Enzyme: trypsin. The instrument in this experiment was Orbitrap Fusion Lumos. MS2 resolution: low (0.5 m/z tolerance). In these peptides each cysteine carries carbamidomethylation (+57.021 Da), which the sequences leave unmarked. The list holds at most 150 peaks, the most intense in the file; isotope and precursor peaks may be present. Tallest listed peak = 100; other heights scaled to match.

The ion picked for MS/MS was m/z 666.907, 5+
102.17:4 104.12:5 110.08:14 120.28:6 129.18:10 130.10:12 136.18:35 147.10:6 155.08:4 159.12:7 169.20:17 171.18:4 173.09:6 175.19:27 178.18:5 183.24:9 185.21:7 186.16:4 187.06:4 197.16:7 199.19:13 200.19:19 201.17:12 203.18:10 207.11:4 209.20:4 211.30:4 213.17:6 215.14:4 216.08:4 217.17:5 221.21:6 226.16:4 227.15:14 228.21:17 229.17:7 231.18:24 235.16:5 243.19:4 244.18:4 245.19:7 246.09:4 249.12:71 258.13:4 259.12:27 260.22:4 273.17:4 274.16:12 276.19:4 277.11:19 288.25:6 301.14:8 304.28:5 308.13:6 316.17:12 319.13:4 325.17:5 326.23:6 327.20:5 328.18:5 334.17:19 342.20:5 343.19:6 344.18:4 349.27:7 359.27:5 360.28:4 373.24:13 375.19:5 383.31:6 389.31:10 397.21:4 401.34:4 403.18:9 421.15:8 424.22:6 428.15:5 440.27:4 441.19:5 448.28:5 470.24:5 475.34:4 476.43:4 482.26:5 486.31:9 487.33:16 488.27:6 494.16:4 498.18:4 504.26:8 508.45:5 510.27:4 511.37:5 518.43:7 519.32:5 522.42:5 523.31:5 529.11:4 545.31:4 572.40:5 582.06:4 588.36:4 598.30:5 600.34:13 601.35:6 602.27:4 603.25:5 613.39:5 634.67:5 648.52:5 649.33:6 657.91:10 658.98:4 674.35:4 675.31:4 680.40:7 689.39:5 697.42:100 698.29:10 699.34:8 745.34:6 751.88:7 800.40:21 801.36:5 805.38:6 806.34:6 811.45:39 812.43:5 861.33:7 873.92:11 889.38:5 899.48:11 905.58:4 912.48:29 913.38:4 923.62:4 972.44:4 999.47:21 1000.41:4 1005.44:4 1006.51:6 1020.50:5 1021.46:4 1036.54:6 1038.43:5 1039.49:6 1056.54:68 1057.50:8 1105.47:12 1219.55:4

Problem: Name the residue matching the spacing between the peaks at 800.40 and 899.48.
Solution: It works out to 99.08, which fits valine (V) (residue mass 99.07).

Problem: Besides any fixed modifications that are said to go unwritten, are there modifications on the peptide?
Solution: No, none to report.

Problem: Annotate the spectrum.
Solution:
  175.19 y1 +R
  383.31 y3 +HA
  511.37 y4 +Q
  598.30 y5 +S
  800.40 y7 +TT
  899.48 y8 +V
  600.34 y10^2 +YH
  657.91 y11^2 +D
  873.92 y15^2
  203.18 b2 +MA
  231.18 b4^2 +EE
  889.38 b7 +NKW
  811.45 b21^3
  228.21 y2-18
  110.08 immonium H
  136.18 immonium Y
  159.12 immonium W
  801.36 y7 isotope

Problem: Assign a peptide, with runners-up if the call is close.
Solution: MAEENKWTATPEPVEDTSDYHVTTSQHAR
Estimated probability: 99%

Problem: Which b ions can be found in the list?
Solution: b2, b4, b7 and b21.